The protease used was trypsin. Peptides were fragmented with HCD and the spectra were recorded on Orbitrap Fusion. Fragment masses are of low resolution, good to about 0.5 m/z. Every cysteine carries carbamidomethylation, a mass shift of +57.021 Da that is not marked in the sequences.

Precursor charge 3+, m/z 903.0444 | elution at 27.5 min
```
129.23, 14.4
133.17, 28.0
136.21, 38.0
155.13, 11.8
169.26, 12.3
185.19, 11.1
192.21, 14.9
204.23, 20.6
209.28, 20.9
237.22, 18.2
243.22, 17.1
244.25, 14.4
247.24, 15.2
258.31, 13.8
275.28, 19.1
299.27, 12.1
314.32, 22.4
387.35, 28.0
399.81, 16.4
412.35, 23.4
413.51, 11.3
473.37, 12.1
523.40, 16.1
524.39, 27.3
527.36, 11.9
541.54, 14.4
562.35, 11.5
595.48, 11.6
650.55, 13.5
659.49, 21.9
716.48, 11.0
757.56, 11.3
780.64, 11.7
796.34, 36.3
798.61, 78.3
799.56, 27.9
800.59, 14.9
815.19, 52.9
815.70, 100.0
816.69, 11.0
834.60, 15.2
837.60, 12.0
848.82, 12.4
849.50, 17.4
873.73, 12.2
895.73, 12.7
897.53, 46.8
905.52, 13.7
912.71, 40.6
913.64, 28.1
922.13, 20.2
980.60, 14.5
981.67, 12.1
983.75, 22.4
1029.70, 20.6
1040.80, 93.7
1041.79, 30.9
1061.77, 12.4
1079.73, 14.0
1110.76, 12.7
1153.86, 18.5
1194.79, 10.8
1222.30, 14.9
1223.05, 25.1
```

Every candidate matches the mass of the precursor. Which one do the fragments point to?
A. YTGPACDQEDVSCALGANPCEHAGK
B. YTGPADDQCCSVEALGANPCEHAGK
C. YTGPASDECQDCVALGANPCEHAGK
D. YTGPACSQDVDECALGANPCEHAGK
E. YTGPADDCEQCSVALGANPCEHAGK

Answer: D
Matched b and y ions stand at 13 for A, 12 for B, 13 for C, 19 for D and 12 for E.

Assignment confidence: 99%
Marked peaks: {"204.23": "y2", "275.28": "y3", "412.35": "y4", "541.54": "y5", "798.61": "y7", "912.71": "y8", "983.75": "y9", "1040.80": "y10", "1153.86": "y11", "757.56": "y14²⁺", "815.19": "y15²⁺", "922.13": "y17²⁺", "1029.70": "y19²⁺", "796.34": "y22³⁺", "1222.30": "y23²⁺", "650.55": "b6", "980.60": "b9", "1079.73": "b10", "1194.79": "b11", "834.60": "b15²⁺", "258.31": "y3-NH3", "780.64": "y7-H2O", "1061.77": "b10-H2O", "897.53": "p-H2O³⁺", "136.21": "imm(Y)", "799.56": "y7 isotope", "913.64": "y8 isotope", "1041.79": "y10 isotope"}